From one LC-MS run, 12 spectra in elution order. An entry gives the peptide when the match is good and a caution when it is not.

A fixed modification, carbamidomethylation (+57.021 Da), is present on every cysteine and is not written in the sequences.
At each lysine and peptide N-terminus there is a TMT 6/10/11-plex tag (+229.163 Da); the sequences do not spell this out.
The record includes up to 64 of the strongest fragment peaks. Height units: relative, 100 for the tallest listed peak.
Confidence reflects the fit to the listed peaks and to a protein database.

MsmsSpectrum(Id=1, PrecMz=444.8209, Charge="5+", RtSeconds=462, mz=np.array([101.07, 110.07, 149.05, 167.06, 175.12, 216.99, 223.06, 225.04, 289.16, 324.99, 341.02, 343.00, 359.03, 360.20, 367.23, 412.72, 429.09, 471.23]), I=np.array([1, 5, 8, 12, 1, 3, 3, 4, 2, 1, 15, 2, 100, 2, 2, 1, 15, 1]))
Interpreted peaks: y1 +R = 175.12 | y2 +N = 289.16 | y3 +A = 360.20 | b1 +H = 367.23 | y4-NH3 = 471.23 | immonium Q = 101.07 | immonium H = 110.07
Possible sequences:
1. HLNSHM[Oxidation]NALHQGM[Oxidation]QANR (0.90)
Mass error: +1.9 ppm
Explained intensity: 8%
Observed mass: 2219.068 Da
Residues the ladder does not order: L2-Q14

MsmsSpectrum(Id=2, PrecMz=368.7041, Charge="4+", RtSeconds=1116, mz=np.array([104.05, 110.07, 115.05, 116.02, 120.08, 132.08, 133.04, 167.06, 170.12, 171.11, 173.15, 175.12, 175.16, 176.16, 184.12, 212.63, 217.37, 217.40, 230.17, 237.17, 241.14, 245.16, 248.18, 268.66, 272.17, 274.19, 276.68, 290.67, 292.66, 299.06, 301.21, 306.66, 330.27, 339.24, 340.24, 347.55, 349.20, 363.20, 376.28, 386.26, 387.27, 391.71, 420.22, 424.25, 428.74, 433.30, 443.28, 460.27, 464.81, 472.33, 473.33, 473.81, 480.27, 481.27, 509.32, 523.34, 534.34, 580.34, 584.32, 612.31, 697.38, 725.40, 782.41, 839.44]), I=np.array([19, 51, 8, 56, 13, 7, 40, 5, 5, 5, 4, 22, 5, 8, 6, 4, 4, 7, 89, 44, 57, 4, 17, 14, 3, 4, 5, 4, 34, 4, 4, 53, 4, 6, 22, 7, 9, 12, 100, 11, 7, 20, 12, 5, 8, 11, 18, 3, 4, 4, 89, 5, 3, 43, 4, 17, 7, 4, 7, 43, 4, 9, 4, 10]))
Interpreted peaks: y1 +K = 376.28 | y2 +P = 473.33 | y2++ = 237.17 | b1++ +H = 184.12 | b2 +N = 481.27 | b2++ = 241.14 | b3 +M = 612.31 | b3++ = 306.66 | b4 +L = 725.40 | b4++ = 363.20 | b5 +G = 782.41 | b5++ = 391.71 | b6 +G = 839.44 | b6++ = 420.22 | a1 = 339.24 | a3 = 584.32 | internal-GG = 115.05 | internal-LG = 171.11 | immonium M = 104.05 | immonium H = 110.07 | immonium C(cam) = 133.04 | tag ion = 230.17
Possible sequences:
1. HNMLGGCPK (0.99)
Mass error: +2.2 ppm
Explained intensity: 65%
Observed mass: 1470.787 Da
Residues the ladder does not order: none

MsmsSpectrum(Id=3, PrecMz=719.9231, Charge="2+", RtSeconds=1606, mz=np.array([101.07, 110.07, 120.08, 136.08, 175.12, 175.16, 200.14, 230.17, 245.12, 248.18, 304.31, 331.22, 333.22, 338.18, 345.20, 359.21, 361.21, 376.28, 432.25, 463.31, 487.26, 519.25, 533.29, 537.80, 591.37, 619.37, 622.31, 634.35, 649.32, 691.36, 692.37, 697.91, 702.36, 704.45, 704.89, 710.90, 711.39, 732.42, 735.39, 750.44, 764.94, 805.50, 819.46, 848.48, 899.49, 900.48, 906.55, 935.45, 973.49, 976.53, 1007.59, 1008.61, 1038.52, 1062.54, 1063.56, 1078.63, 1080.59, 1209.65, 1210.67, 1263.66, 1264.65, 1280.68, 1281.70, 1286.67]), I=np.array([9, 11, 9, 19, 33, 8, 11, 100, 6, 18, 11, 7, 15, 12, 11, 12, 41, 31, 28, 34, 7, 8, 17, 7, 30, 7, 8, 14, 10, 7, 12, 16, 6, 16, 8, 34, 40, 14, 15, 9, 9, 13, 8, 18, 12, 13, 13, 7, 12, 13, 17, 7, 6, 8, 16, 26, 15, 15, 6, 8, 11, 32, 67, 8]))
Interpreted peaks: y1 +K = 376.28 | y2 +S = 463.31 | y3 +Q = 591.37 | y4 +I = 704.45 | y5 +T = 805.50 | y6 +T = 906.55 | y7 +T = 1007.59 | y8 +A = 1078.63 | b1 +M = 361.21 | b2 +A = 432.25 | b3 +T = 533.29 | b4 +T = 634.35 | b5 +T = 735.39 | b6 +I = 848.48 | b7 +Q = 976.53 | b8 +S = 1063.56 | a1 = 333.22 | precursor-H2O++ = 710.90 | immonium Q = 101.07 | tag ion = 230.17
Possible sequences:
1. MATTTIQSK (0.99)
Mass error: +3.4 ppm
Explained intensity: 47%
Observed mass: 1437.832 Da
Residues the ladder does not order: none

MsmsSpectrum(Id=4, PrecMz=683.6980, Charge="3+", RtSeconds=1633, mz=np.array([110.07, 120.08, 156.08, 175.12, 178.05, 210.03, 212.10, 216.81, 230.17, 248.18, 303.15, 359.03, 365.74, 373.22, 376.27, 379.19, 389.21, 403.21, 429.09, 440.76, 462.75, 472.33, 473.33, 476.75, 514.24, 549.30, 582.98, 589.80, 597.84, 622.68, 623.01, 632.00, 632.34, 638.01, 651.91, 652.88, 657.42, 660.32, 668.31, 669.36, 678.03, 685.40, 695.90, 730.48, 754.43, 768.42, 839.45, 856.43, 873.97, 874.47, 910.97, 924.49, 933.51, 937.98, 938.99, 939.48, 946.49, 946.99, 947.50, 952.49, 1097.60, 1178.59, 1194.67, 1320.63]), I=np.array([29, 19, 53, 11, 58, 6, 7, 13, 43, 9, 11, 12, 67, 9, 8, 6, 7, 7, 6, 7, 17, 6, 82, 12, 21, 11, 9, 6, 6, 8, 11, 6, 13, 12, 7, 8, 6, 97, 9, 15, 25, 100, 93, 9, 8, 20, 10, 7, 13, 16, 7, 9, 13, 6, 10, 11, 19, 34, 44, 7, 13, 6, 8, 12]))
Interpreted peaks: y1 +H = 156.08 | y2 +F = 303.15 | y4 +PN = 514.24 | y7 +PEK = 1097.60 | y7++ = 549.30 | b5++ = 403.21 | b6 +F = 952.49 | b6++ = 476.75 | b8 +PE = 1178.59 | b8++ = 589.80 | b9++ +K = 768.42 | b11++ +PN = 873.97 | b12++ +F = 947.50 | b12-NH3++ = 938.99 | a6 = 924.49 | precursor-NH3+++ = 678.03 | immonium H = 110.07 | immonium F = 120.08 | tag ion = 230.17 | b11++ isotope = 874.47
Possible sequences:
1. RTGCTFPEKPNFH (0.99)
Mass error: +2.6 ppm
Explained intensity: 30%
Observed mass: 2048.072 Da
Residues the ladder does not order: R1-T5, P7-E8, P10-N11

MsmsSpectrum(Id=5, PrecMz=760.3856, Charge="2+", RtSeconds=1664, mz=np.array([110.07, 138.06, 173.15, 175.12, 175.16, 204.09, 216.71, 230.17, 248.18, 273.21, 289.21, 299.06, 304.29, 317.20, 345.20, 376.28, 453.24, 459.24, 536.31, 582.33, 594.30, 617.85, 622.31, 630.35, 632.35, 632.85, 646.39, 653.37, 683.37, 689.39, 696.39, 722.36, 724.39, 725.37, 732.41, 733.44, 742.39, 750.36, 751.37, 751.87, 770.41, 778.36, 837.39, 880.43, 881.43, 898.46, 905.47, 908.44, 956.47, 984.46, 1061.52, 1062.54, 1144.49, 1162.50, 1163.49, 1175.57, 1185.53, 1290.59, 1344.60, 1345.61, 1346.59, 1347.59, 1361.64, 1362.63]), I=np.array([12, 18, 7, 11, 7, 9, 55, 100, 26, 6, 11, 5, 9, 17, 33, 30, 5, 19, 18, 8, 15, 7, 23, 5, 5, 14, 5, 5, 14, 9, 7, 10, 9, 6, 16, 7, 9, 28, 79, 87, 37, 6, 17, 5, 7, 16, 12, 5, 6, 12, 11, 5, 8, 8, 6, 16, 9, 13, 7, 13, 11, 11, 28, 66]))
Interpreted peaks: y1 +K = 376.28 | y2 +C = 536.31 | y3 +F = 683.37 | y4 +S = 770.41 | y5 +Q = 898.46 | y6 +Y = 1061.52 | y7 +N = 1175.57 | b1 +D = 345.20 | b2 +N = 459.24 | b3 +Y = 622.31 | b4 +Q = 750.36 | b5 +S = 837.39 | b6 +F = 984.46 | b7 +C = 1144.49 | y5-NH3 = 881.43 | a1 = 317.20 | a3 = 594.30 | a6 = 956.47 | precursor-H2O++ = 751.37 | precursor-NH3++ = 751.87 | tag ion = 230.17
Possible sequences:
1. DNYQSFCK (0.99)
Mass error: +1.6 ppm
Explained intensity: 54%
Observed mass: 1518.757 Da
Residues the ladder does not order: none

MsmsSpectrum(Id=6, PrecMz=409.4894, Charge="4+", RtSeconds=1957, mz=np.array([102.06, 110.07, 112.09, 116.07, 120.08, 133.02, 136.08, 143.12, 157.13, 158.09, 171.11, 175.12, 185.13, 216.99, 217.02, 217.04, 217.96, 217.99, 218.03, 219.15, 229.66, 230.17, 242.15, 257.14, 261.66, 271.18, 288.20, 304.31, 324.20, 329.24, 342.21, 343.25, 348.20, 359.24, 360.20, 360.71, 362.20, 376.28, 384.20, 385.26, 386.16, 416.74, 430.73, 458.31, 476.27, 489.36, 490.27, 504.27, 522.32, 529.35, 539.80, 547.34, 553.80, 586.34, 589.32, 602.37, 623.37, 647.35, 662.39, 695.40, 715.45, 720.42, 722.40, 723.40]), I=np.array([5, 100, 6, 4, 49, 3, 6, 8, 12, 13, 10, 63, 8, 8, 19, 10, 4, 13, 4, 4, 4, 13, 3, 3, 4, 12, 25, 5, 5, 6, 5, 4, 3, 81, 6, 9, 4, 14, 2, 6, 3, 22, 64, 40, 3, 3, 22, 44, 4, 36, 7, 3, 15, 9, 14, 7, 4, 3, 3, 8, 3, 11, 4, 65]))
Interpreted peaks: y1 +R = 175.12 | y2 +L = 288.20 | y3 +A = 359.24 | y4 +V = 458.31 | y4++ = 229.66 | y5 +A = 529.35 | b1 +I = 343.25 | b3 +DQ = 586.34 | b4 +H = 723.40 | b4++ = 362.20 | b5++ +H = 430.73 | b6++ +F = 504.27 | b7++ +V = 553.80 | b8++ +A = 589.32 | y1-NH3 = 158.09 | y2-NH3 = 271.18 | y3-NH3 = 342.21 | b11-NH3++ = 722.40 | internal-VA-CO = 143.12 | internal-AL-CO = 157.13 | internal-VA = 171.11 | internal-AL = 185.13 | internal-AVA = 242.15 | internal-HFV = 384.20 | immonium H = 110.07 | immonium R-NH3 = 112.09 | immonium F = 120.08 | tag ion = 230.17
Possible sequences:
1. IDQHHFVAVALR (0.99)
Mass error: +1.8 ppm
Explained intensity: 74%
Observed mass: 1633.928 Da
Residues the ladder does not order: D2-Q3

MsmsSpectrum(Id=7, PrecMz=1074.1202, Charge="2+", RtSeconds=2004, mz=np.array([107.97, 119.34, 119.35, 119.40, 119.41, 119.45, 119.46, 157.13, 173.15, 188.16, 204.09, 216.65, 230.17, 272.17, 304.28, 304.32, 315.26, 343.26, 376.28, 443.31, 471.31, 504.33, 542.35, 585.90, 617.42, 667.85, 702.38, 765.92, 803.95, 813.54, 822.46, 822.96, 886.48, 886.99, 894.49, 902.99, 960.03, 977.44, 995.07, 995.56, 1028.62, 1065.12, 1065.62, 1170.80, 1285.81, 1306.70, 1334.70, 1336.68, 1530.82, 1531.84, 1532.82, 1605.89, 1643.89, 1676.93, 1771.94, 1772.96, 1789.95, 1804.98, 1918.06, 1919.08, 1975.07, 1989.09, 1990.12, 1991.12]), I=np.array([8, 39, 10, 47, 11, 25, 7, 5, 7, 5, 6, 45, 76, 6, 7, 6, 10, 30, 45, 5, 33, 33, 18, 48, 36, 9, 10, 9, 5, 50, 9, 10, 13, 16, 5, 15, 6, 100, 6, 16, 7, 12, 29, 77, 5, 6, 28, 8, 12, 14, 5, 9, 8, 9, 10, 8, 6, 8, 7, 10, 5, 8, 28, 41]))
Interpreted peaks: y1 +K = 376.28 | y2 +Q = 504.33 | y3 +L = 617.42 | y5 +PV = 813.54 | y6 +K = 1170.80 | y6++ = 585.90 | y7 +D = 1285.81 | y9 +CC = 1605.89 | y10 +A = 1676.93 | y11 +Q = 1804.98 | y11++ = 902.99 | b1 +L = 343.26 | b2 +Q = 471.31 | b3 +A = 542.35 | b4 +C = 702.38 | b6 +CD = 977.44 | b7 +K = 1334.70 | b7++ = 667.85 | b9 +PV = 1530.82 | b9++ = 765.92 | b10 +L = 1643.89 | b10++ = 822.46 | b11++ +Q = 886.48 | y11-NH3++ = 894.49 | a1 = 315.26 | a2 = 443.31 | a7 = 1306.70 | precursor-H2O++ = 1065.12 | precursor-NH3++ = 1065.62 | tag ion = 230.17 | b10++ isotope = 822.96 | b11++ isotope = 886.99
Possible sequences:
1. LQACCDKPVLQK (0.99)
Mass error: +2.2 ppm
Explained intensity: 65%
Observed mass: 2146.226 Da
Residues the ladder does not order: P8-V9

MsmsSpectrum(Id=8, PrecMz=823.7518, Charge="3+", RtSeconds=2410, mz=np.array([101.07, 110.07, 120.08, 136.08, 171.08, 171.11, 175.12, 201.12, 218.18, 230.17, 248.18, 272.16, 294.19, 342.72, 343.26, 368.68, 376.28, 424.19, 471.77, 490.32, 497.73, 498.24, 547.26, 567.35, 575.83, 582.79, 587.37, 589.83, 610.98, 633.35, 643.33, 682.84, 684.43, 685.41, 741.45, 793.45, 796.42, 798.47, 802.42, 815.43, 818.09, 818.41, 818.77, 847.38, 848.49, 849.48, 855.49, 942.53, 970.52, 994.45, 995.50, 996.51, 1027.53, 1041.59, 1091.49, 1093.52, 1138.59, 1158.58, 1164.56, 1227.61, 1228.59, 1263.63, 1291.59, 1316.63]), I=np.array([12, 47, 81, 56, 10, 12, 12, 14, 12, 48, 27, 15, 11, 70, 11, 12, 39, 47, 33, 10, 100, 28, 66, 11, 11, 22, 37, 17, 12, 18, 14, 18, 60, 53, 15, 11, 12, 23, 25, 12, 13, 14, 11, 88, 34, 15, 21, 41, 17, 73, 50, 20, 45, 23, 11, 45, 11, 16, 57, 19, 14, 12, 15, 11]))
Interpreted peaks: y1 +R = 175.12 | y9 = 1091.49 | y11 +SL = 1291.59 | b3 +VTH = 567.35 | b6 +LFD = 942.53 | b6++ = 471.77 | b7 +V = 1041.59 | b8++ +H = 589.83 | b9++ +S = 633.35 | precursor-CH4SO+++ = 802.42 | immonium Q = 101.07 | immonium H = 110.07 | immonium F = 120.08 | tag ion = 230.17
Possible sequences:
1. VTHLFDVHSLEQQSEM[Oxidation]APR (0.90)
Mass error: +0.6 ppm
Explained intensity: 22%
Observed mass: 2468.234 Da
Residues the ladder does not order: V1-H3, L4-D6, E11-P18

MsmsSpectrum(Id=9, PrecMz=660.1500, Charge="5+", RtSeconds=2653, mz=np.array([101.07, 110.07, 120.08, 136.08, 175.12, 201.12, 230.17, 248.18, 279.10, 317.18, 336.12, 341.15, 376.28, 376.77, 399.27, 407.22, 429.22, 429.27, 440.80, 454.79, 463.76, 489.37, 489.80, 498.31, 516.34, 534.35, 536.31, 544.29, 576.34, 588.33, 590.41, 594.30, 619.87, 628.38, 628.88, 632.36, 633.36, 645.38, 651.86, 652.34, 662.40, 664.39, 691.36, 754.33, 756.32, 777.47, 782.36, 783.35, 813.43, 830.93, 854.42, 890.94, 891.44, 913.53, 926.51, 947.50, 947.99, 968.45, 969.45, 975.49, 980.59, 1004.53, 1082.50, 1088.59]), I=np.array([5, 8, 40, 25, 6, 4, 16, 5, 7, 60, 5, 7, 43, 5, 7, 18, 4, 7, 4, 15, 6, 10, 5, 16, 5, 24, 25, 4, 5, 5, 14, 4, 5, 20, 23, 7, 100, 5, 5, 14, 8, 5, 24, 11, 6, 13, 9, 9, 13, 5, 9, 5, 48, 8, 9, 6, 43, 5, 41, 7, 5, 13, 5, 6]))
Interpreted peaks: y1 +K = 376.28 | y11++ = 830.93 | b8++ = 544.29 | b16++ = 947.99 | immonium H = 110.07 | immonium Y = 136.08 | tag ion = 230.17
Possible sequences:
1. SNASHVVYPAPGNLEEEEWVRPVMK (0.60)
Observed mass: 3295.714 Da
Apparently also in the isolation window: AQFDYDPQKDDLIPCK, 4+, precursor 660.86. Ions: y2 = 536.31 | b3 = 576.34 | y3 = 633.36 | b4 = 691.36 | b5 = 854.42 | b6 = 969.45

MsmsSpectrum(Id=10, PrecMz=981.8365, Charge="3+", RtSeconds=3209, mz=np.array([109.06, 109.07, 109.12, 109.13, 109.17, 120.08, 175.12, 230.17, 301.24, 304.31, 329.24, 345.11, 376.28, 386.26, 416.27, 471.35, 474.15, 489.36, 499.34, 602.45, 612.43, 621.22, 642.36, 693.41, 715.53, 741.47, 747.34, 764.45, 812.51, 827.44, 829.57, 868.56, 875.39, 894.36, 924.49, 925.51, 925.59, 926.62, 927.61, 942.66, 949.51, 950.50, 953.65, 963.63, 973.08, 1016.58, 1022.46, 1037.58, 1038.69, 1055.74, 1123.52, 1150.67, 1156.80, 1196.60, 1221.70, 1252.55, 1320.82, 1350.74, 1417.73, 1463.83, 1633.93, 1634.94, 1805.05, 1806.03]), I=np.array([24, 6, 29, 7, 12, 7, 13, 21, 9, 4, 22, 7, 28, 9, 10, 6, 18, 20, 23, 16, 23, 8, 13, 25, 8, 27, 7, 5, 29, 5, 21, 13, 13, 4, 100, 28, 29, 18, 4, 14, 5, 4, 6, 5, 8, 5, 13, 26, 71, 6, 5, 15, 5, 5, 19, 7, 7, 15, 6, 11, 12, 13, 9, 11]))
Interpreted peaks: y1 +K = 376.28 | y2 +L = 489.36 | y3 +L = 602.45 | y4 +L = 715.53 | y5 +N = 829.57 | y6 +I = 942.66 | y7 +L = 1055.74 | y8 +T = 1156.80 | b5 = 747.34 | b7 +GA = 875.39 | b8 +F = 1022.46 | b9 +T = 1123.52 | b10 +E = 1252.55 | y2-H2O = 471.35 | immonium F = 120.08 | tag ion = 230.17
Possible sequences:
1. GESEDGAFTECNNM[Oxidation]TLINLLLK (0.99)
Mass error: +3.6 ppm
Explained intensity: 20%
Observed mass: 2942.488 Da
Residues the ladder does not order: G1-D5, G6-A7, C11-M14
Apparently also in the isolation window: VGLLEALLPGQPEAVAR, 2+, precursor 981.59. Ions: y1 = 175.12 | b2 = 386.26 | y4 = 416.27 | b3 = 499.34 | b4 = 612.43 | y6 = 642.36 | b5 = 741.47 | b6 = 812.51 | y8 = 827.44 | y9 = 924.49 | b7 = 925.59 | y10 = 1037.58 | y11 = 1150.67 | y12 = 1221.70 | b11 = 1320.82 | y13 = 1350.74 | y16 = 1633.93

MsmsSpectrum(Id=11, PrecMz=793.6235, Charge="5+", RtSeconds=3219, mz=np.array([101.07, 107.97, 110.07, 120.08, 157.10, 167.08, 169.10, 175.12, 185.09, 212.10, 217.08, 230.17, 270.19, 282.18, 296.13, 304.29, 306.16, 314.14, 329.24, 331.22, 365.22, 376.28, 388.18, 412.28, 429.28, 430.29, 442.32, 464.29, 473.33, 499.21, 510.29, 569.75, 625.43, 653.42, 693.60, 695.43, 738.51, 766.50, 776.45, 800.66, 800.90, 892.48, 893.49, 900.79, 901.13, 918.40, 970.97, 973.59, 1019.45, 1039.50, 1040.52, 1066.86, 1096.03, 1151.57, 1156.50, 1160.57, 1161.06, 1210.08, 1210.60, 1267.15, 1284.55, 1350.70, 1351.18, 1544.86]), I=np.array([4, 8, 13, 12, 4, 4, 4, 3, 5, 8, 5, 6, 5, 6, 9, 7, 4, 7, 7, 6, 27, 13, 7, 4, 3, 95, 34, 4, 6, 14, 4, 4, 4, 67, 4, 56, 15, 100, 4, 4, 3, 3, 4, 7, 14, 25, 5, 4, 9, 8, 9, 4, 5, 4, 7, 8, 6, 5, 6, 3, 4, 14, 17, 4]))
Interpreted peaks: y1 +R = 175.12 | y2 +M = 306.16 | y7 = 918.40 | y8 +T = 1019.45 | y9 +H = 1156.50 | y10 +Q = 1284.55 | y16++ = 970.97 | y17++ +H = 1039.50 | y18++ +I = 1096.03 | y19++ +E = 1160.57 | y20++ +V = 1210.08 | y23++ +PAL = 1350.70 | y23+++ = 900.79 | y28+++ = 1066.86 | b1 +V = 329.24 | b2 +I = 442.32 | b4 +PN = 653.42 | b5 +L = 766.50 | y9-H2O++ = 569.75 | y19-H2O++ = 1151.57 | a4 = 625.43 | a5 = 738.51 | internal-PS-CO = 157.10 | internal-PS-H2O = 167.08 | internal-PA = 169.10 | internal-PS = 185.09 | internal-PN = 212.10 | internal-SE = 217.08 | internal-PAL = 282.18 | internal-PSE-H2O = 296.13 | internal-PSE = 314.14 | internal-PSEGQ = 499.21 | internal-PALVE = 510.29 | immonium Q = 101.07 | immonium H = 110.07 | tag ion = 230.17 | y23+++ isotope = 901.13
Possible sequences:
1. VIPNLPSEGQPALVEIHSLETLLQHTPEQEEMR (0.99)
Mass error: +5.0 ppm
Explained intensity: 58%
Observed mass: 3963.081 Da
Residues the ladder does not order: P3-N4, P6-Q10, P11-L13, S18-L23, P27-E31

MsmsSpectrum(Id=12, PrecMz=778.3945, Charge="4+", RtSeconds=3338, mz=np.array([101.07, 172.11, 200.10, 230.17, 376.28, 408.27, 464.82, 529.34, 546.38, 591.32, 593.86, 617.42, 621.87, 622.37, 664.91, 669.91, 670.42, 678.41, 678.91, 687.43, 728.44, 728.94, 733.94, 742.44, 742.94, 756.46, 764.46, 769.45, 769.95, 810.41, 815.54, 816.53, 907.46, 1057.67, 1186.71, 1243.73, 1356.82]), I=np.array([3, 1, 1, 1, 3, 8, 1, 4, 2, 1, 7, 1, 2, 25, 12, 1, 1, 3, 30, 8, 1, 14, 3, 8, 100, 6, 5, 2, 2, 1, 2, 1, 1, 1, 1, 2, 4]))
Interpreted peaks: y1 +K = 376.28 | y3 +GI = 546.38 | y4 +A = 617.42 | b3 +MVM = 591.32 | y5-H2O = 728.44 | tag ion = 230.17
Possible sequences:
1. MVMPSWFDLM[Oxidation]GLSPDAPEDEAGIK (0.45)
2. M[Oxidation]VMPSWFDLMGLSPDAPEDEAGIK (0.10)
Same sequence; the site is what is uncertain.
Observed mass: 3109.549 Da

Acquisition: This one is from Rattus norvegicus. Sample details: material: adenohypophysis; multiplexed conditions: negative control and GnRH (gonadorelin) treated. Proteins were cut into peptides with trypsin. Instrument: Q Exactive HF (fragmentation by HCD).